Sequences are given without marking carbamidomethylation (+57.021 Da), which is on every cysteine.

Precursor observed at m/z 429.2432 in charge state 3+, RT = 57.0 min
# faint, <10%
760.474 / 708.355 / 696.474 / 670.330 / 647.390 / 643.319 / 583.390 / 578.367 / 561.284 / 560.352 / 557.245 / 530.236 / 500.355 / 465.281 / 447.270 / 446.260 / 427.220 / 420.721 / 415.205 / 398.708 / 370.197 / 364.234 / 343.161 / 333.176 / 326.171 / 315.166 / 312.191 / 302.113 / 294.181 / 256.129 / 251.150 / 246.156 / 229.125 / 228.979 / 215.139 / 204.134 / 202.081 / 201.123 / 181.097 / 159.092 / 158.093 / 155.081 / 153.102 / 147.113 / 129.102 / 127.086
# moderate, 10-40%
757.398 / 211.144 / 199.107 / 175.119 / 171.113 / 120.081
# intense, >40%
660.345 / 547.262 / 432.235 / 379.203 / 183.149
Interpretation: IHITLFDLEGK
Confidence in the match: very likely
PTMs: none
Elemental formula: C60H96N14O17
Theoretical neutral mass: 1284.7078 Da
Mass error: -0.0 ppm
Explained intensity: 8%
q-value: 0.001
Order not shown by the fragments: I1-H2
Explained peaks:
ion	m/z
imm. F	120.081
y1-H2O	129.102
y1	147.113
y2	204.134
b2	251.150
y3-H2O	315.166
y3	333.176
b3	364.234
y4	446.260
b4-H2O	447.270
b4	465.281
b5-H2O	560.352
y5	561.284
b5	578.367
y6	708.355

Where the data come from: Sample conditions: organism: Metallosphaera javensis; material: whole cells; treatment: none (host monoculture). Digestion protease: trypsin. Acquired on Orbitrap Exploris 480 with HCD.